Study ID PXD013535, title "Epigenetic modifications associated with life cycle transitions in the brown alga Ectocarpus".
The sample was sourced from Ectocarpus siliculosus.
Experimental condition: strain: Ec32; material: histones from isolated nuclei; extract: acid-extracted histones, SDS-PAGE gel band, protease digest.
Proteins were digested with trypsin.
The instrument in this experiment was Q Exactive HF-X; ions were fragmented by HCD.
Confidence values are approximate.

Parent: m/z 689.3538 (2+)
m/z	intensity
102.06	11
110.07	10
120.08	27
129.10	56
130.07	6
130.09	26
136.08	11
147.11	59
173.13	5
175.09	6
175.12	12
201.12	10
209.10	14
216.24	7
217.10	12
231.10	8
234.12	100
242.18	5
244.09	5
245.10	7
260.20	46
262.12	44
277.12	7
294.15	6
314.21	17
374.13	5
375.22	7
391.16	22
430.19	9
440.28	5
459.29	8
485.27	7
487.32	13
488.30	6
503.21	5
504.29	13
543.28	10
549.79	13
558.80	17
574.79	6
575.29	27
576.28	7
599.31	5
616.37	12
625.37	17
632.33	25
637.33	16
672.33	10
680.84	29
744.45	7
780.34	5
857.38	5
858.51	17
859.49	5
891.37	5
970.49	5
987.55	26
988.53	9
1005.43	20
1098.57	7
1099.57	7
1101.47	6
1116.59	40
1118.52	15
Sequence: NFEENKENILK, 0.99
Molecular formula: C60H96N16O21
Calculated monoisotopic mass: 1376.6936 Da
Precursor mass error: -0.4 ppm
Intensity explained: 69%
Bond coverage: 10 of 10
Protein's organism: Ectocarpus siliculosus
Precursor neutral mass: 1376.693 Da
Identified fragments:
147.11 y1
260.20 y2
487.32 y4
616.37 y5
744.45 y6
858.51 y7
987.55 y8
1116.59 y9
558.80 y9^2
632.33 y10^2
262.12 b2
391.16 b3
1005.43 b8
503.21 b8^2
1118.52 b9
129.10 y1-18
130.09 y1-17
242.18 y2-18
485.27 y8-18^2
1098.57 y9-18
1099.57 y9-17
549.79 y9-18^2
245.10 b2-17
374.13 b3-17
1101.47 b9-17
234.12 a2
680.84 precursor-17^2
244.09 internal EN
277.12 internal FE
102.06 immonium E
120.08 immonium F